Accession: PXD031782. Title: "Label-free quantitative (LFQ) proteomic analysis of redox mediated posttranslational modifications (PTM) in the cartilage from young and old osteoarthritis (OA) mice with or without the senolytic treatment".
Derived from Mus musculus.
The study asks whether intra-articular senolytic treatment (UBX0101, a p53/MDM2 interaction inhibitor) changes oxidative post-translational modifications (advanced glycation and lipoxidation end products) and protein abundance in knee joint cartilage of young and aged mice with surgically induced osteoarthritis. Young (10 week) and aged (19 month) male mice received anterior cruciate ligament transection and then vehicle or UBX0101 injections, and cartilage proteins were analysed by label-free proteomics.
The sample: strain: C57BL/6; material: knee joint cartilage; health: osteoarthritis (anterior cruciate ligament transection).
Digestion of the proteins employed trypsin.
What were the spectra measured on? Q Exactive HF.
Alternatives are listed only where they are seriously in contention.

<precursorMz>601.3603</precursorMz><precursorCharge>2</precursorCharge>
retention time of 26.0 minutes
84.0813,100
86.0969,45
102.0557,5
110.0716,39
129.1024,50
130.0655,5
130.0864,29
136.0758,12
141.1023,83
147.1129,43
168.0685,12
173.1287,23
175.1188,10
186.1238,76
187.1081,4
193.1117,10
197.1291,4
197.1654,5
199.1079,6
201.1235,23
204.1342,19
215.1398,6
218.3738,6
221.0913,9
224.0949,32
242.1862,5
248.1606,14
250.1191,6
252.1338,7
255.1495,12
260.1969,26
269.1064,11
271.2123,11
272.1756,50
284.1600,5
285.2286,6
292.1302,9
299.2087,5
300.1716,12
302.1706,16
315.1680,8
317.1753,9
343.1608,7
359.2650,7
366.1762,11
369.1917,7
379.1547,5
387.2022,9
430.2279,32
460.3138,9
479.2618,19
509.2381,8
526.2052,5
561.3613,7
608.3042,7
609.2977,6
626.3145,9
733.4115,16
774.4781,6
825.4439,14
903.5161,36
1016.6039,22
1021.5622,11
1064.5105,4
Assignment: [+57.0215]-KIENVTTVLK, 0.85; else K[+57.0215]IENVTTVLK, 0.05
Too few site-determining ions to place the modification firmly.
Error: -1.4 ppm
Backbone bonds with an ion: 8 of 9
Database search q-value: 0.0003
Organism: Mus musculus
Order not fixed by the main ion series: N4-V5
Fragment matches for the first candidate:
imm K-NH3	84.0813
imm L/I	86.0969
imm E	102.0557
y1-H2O	129.1024
y1-NH3	130.0864
y1	147.1129
b1	186.1238
y2-H2O	242.1862
y2	260.1969
a2	271.2123
y5-H2O^2	272.1756
int(VTT-H2O)	284.1600
b2	299.2087
int(VTT)	302.1706
int(NVT)	315.1680
int(ENV)	343.1608
y3	359.2650
y4	460.3138
y5	561.3613
y7	774.4781
b7-H2O	825.4439
y8	903.5161
y9	1016.6039